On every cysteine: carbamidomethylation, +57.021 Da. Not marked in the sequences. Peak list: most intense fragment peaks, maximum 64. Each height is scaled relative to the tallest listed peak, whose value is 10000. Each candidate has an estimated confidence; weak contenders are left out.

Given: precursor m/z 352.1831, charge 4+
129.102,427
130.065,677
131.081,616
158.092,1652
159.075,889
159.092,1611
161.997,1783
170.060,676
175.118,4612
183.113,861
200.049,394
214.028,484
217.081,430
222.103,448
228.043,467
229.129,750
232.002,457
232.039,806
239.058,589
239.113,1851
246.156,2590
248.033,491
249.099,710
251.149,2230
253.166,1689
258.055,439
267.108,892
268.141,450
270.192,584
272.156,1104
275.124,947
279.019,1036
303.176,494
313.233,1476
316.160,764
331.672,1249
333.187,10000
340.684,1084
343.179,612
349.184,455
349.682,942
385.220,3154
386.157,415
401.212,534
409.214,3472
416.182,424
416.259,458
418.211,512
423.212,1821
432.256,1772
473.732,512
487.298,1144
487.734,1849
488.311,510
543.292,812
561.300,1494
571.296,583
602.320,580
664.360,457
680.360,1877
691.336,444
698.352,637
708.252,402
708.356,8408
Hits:
1. LRDWHHEVSAR (0.99)
Mods: none
Error: +1.6 ppm
Matched intensity: 66%
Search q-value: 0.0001
Neutral mass: 1404.703 Da
Peak assignments: {"333.187": "y3", "708.356": "b5", "175.118": "y1", "385.220": "b3", "246.156": "y2", "680.360": "a5", "239.113": "HE-CO internal", "487.734": "b7++", "423.212": "b6++", "432.256": "y4", "253.166": "b2-NH3", "158.092": "y1-NH3", "159.092": "imm W", "561.300": "y5", "275.124": "HH internal", "349.682": "y6++", "267.108": "HE internal", "159.075": "SA internal", "543.292": "y5-H2O", "316.160": "y3-NH3", "229.129": "y2-NH3", "249.099": "HE-H2O internal", "698.352": "y6", "131.081": "SA-CO internal", "270.192": "b2", "571.296": "b4", "418.211": "y7++", "691.336": "b5-NH3"}

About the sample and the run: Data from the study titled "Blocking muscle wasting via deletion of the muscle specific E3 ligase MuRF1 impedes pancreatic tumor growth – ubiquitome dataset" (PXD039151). In terms of species, the sample is from Mus musculus. Sample conditions: material: tibialis anterior muscle (pooled); extract: diGly (K-ε-GG) ubiquitin remnant peptide enrichment. Proteins were digested with trypsin. Acquired on Orbitrap Fusion Lumos with HCD.